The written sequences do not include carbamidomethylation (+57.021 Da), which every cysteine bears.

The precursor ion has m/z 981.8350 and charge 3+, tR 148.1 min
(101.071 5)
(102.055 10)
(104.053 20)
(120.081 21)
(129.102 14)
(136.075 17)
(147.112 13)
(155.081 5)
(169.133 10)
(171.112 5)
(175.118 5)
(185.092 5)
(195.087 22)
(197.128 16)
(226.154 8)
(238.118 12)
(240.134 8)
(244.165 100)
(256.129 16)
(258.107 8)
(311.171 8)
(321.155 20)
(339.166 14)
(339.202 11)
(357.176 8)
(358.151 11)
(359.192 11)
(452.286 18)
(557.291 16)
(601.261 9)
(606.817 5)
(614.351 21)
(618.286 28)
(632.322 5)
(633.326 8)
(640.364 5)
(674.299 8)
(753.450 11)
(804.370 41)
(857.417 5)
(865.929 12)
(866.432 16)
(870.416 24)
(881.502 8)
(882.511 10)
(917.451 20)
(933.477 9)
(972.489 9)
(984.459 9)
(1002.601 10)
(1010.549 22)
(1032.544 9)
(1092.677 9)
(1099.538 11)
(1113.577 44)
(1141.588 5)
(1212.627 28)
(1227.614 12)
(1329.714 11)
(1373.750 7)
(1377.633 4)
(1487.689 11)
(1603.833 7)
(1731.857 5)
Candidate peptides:
1) LPAAVSTLQEMAPGTTFNPVIGDSSVDPK with an M+1 precursor - 90%
Mods: none; Monoisotopic mass: 2941.4743 Da; Cleavages seen: 15 of 28; Species: Homo sapiens
Assigned peaks:
244.17 → y2+
1113.58 → y11+
804.37 → y8+
618.29 → PGTTFN internal
1212.63 → b12+
1010.55 → b10+
120.08 → imm(F)
104.05 → imm(M)
917.45 → y9+
452.29 → b5+
866.43 → y17++ iso1
256.13 → PGT internal
557.29 → y11++
197.13 → PV internal
129.10 → y1-H2O+
147.11 → y1+
1227.61 → y12+
865.93 → y17++
238.12 → PGT-H2O internal
339.20 → PAAV internal
359.19 → y3+
753.45 → b8+
169.13 → PV-CO internal
102.06 → imm(E)
882.51 → b9+ iso1
311.17 → NPV internal
226.15 → y2-H2O+
240.13 → PAA internal
633.33 → y6+ iso1
357.18 → PGTT internal
258.11 → QE internal
881.50 → b9+
632.32 → y6+
1141.59 → b11+
155.08 → PG internal
101.07 → imm(Q)
857.42 → y17-NH3++
171.11 → AV internal
640.36 → b7+

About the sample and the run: Source organism: Homo sapiens. Proteins were cut into peptides with trypsin. The experiment used HCD for fragmentation.